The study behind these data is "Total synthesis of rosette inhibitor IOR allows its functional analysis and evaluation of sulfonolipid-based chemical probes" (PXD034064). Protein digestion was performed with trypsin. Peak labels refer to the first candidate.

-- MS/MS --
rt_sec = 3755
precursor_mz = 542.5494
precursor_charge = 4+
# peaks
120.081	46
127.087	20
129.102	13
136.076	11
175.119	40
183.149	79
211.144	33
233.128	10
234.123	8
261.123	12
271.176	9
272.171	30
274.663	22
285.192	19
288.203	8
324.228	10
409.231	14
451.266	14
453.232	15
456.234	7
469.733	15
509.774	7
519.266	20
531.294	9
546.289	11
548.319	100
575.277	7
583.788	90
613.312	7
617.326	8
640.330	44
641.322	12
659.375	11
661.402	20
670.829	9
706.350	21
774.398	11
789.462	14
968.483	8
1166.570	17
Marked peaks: [(175.12, "y1+ +R"), (288.20, "y2+ +I"), (451.27, "y3+ +Y"), (548.32, "y4+ +P"), (274.66, "y4++"), (661.40, "y5+ +L"), (789.46, "y6+ +Q"), (469.73, "b8++"), (519.27, "b9++ +V"), (1166.57, "b10+ +E"), (583.79, "b10++"), (640.33, "b11++ +L"), (271.18, "y2-NH3+"), (531.29, "y4-NH3+"), (575.28, "b10-NH3++"), (234.12, "a2+"), (183.15, "internal LP-CO"), (211.14, "internal LP"), (233.13, "internal PY-CO"), (261.12, "internal PY"), (120.08, "immonium F"), (136.08, "immonium Y")]
Candidate peptides:
  NFHQRPSAVELVQLPYIR	99%
Modifications: none | Molecular formula: C99H155N29O26 | Calculated mass: 2166.1698 Da | Error: -0.6 ppm | From protein: non-specific serine/threonine protein kinase (PTSG_06380, F2UCR2) | Taxon: Salpingoeca rosetta | Measured neutral mass: 2166.168 Da